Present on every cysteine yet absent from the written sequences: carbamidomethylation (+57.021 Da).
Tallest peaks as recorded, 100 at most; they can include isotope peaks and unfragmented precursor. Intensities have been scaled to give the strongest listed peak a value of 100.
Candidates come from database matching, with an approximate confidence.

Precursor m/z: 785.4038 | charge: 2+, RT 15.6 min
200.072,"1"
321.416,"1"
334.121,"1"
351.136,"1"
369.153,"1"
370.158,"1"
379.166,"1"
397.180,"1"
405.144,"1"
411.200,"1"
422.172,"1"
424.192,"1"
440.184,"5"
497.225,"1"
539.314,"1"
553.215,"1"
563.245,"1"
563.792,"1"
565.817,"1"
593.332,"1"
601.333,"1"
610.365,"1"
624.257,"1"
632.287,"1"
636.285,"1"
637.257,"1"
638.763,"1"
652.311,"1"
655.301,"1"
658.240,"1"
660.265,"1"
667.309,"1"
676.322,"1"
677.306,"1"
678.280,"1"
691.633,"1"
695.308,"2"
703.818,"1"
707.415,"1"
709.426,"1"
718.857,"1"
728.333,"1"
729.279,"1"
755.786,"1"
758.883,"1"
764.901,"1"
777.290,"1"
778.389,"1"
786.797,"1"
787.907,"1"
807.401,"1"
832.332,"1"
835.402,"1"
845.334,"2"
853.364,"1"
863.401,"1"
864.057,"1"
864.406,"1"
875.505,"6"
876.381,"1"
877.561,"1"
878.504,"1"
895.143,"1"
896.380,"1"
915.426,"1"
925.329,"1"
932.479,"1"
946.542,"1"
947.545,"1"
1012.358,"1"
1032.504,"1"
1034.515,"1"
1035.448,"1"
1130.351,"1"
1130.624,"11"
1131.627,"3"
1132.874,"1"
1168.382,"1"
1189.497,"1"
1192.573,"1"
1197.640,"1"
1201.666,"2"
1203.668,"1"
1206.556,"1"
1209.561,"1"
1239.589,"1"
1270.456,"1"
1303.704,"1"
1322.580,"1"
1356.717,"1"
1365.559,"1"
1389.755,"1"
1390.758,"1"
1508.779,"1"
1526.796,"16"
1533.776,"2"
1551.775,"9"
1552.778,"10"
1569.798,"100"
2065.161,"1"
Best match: (+43.01)-HSTAPSAPAPAPAPVR
Confidence: very low, 35%
Next best: none
Measured neutral mass: 1568.793 Da
Interpreted peaks:
- y6, 610.365
- y7, 707.415
- y9, 875.505
- y10, 946.542
- y12, 1130.624
- y12^2, 565.817
- y13, 1201.666
- y13^2, 601.333
- b3, 369.153
- b4, 440.184
- b7, 695.308
- b9, 863.401
- y6-17, 593.332
- b3-18, 351.136
- b4-18, 422.172
- a7, 667.309
- a9, 835.402
- precursor, 1569.798
- b3 iso1, 370.158
- b9 iso1, 864.406
- y10 iso1, 947.545
- y12 iso1, 1131.627

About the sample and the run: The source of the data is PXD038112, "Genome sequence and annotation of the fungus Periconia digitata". Taxon: Periconia digitata. Sample conditions: strain: Y3 (CNCM I-4278); material: mycelium. The digestion used trypsin. For these measurements the instrument was timsTOF Pro.